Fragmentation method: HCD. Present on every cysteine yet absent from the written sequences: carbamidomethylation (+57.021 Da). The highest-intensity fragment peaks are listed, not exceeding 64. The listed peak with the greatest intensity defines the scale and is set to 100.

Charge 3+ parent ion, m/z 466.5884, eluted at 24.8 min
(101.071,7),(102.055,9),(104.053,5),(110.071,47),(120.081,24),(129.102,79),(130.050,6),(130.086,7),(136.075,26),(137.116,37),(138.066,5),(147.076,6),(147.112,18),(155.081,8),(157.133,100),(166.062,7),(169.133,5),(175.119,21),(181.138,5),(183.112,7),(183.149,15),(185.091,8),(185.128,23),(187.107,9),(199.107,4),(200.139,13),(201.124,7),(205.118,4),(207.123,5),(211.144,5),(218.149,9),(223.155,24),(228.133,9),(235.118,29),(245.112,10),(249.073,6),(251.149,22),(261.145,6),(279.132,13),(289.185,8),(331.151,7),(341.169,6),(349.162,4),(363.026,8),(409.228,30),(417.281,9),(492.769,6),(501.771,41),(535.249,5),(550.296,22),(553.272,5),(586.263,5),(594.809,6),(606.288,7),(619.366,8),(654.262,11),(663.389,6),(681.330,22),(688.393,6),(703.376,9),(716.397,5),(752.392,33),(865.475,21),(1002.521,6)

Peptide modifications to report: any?
No, there is none to report.

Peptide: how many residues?
It contains 13 residues.

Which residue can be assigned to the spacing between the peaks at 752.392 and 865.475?
The distance between the peaks is 113.083, which fits the residue mass of leucine or isoleucine (L/I), 113.084.

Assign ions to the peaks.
[(147.112, "y(1)"), (218.149, "y(2)"), (289.185, "y(3)"), (417.281, "y(4)"), (752.392, "y(7)"), (865.475, "y(8)"), (501.771, "y(9)++"), (550.296, "y(10)++"), (185.128, "b(2)"), (129.102, "y(1)-H2O"), (130.086, "y(1)-NH3"), (200.139, "y(2)-H2O"), (201.124, "y(2)-NH3"), (492.769, "y(9)-H2O++"), (157.133, "a(2)"), (207.123, "PH-CO internal"), (223.155, "HI-CO internal"), (228.133, "LN internal"), (235.118, "PH internal"), (251.149, "HI internal"), (349.162, "NPH internal"), (110.071, "imm(H)"), (136.075, "imm(Y)")]

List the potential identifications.
ALNPHIGYDKAAK [99%]

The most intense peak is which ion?
The peak at m/z 157.133 belongs to a(2), i.e. the first 2 residues (AL), charge 1+, minus CO.